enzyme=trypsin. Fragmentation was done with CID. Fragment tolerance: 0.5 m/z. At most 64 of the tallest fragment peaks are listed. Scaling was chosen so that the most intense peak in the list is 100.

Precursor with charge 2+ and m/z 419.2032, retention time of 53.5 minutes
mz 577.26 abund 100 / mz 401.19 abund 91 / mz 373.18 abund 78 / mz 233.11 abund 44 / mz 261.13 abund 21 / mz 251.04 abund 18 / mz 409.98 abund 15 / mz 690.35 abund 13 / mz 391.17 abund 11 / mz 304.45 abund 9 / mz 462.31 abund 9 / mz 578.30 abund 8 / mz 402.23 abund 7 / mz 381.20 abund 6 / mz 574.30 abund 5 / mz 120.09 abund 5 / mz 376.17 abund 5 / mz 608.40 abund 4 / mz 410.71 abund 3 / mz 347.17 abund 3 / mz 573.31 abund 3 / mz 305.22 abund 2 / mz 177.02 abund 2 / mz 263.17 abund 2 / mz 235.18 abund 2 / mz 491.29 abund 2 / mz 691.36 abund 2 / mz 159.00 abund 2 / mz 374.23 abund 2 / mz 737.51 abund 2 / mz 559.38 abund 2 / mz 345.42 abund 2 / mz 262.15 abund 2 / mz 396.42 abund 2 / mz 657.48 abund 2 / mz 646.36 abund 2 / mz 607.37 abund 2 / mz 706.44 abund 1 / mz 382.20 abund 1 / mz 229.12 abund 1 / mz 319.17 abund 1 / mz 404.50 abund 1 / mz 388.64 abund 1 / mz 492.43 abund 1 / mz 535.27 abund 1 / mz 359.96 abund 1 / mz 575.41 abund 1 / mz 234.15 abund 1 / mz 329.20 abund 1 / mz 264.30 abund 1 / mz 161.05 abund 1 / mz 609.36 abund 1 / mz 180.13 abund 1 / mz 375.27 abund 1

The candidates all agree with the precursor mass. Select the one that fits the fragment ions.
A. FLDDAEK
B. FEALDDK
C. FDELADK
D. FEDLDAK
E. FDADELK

A, sequence FLDDAEK. Count the b and y ions that match: 8 for A, 4 for B, 6 for C, 3 for D and 6 for E.

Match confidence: 98%
Peaks accounted for: {"a2": 233.11, "b2": 261.13, "y3": 347.17, "b3": 376.17, "parent-H2O 2+": 409.98, "y4": 462.31, "b4": 491.29, "y5": 577.26, "y5 iso1": 578.30, "y6": 690.35}